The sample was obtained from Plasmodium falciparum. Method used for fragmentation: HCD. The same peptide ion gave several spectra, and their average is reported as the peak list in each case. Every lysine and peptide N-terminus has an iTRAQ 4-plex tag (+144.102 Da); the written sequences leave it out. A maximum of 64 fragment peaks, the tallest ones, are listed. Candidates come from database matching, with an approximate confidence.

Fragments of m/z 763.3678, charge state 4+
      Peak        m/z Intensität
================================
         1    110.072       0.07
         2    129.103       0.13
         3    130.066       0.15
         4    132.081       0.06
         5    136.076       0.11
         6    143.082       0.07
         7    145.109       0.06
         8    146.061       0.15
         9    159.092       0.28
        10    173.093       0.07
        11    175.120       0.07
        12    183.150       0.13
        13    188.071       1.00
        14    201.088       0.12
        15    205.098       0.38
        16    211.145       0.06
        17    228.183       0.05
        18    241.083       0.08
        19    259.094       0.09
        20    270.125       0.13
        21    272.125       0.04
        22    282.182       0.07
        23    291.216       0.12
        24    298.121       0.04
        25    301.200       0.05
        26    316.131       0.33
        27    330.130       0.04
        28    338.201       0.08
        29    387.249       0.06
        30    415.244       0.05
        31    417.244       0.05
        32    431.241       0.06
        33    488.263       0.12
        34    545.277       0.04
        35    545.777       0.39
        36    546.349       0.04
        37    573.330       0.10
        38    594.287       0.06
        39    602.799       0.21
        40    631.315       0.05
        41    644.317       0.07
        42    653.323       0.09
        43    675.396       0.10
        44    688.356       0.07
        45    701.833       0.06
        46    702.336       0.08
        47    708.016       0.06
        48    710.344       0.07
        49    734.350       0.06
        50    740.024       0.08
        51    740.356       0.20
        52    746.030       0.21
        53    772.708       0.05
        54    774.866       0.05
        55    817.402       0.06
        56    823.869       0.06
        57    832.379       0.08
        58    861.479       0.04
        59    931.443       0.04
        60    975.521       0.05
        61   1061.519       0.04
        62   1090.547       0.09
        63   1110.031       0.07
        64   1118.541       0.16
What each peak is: 143.082 internal-AA, 145.109 whole tag, 159.092 immonium W, 173.093 internal-AE-CO, 183.150 internal-PI-CO, 201.088 internal-AE, 205.098 y1, 211.145 internal-PI, 241.083 internal-EE-H2O, 259.094 internal-EE, 272.125 internal-AAE, 282.182 internal-PIA, 316.131 y2-H2O, 330.130 internal-AEE, 338.201 b3²⁺, 387.249 internal-KN, 431.241 b4²⁺, 488.263 b5²⁺, 545.777 b6²⁺, 546.349 b2, 573.330 internal-WKN, 594.287 b7-NH3²⁺, 602.799 b7²⁺, 644.317 b8-H2O²⁺, 653.323 b8²⁺, 675.396 b3, 688.356 internal-DWKN, 701.833 b9-NH3²⁺, 702.336 b9-NH3²⁺ M+1, 708.016 b13³⁺, 710.344 b9²⁺, 746.030 b14³⁺, 774.866 b10²⁺, 823.869 b11-NH3²⁺, 832.379 b11²⁺, 861.479 b4, 975.521 b5, 1061.519 b13²⁺, 1090.547 b6, 1110.031 b14-NH3²⁺, 1118.541 b14²⁺
Interpretation: KEEWNDNTNEDWKNPIAAEEW, 99%
PTMs: only the fixed ones
Chemical formula: C127[13C]9H196N33[15N]3O44
Explained intensity: 61%
Protein match: Small ribosomal subunit protein uS2 (RPS2, Q8IJD4)
Position in protein: 243-263
Organism: Plasmodium falciparum